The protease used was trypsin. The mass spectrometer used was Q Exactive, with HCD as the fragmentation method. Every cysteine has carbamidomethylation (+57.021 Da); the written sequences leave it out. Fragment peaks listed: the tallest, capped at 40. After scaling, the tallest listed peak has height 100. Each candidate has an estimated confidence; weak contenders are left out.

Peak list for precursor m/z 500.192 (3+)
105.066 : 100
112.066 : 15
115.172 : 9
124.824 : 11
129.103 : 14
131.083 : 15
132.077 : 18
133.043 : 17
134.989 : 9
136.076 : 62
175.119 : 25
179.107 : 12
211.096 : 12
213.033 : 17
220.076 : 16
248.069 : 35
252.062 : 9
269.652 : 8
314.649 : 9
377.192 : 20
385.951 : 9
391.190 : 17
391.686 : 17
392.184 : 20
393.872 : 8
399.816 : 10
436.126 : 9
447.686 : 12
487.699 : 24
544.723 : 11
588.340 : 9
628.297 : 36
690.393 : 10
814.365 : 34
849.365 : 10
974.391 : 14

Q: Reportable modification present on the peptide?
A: No.

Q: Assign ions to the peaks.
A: imm. Y 136.076, y6 628.297, b2 248.069, y8 814.365, y1 175.119, y9²⁺ 487.699, y3 377.192, imm. C(cam) 133.043, a2 220.076, y9 974.391, y10²⁺ 544.723, y6²⁺ 314.649

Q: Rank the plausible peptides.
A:
#1 SCYNCGEGGHMAR	very strong, 99%

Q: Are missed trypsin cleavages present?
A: No missed cleavages.

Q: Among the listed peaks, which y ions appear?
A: y1, y3, y6, y8, y9 and y10.

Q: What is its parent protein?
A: Uncharacterized protein (PHYPA_007386, A0A2K1KIV9), residues 283 to 295 (not unique: other genes encoding it, 1).

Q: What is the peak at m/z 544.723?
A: m/z 544.723 is y10²⁺: the last 10 residues (NCGEGGHMAR), charge 2+.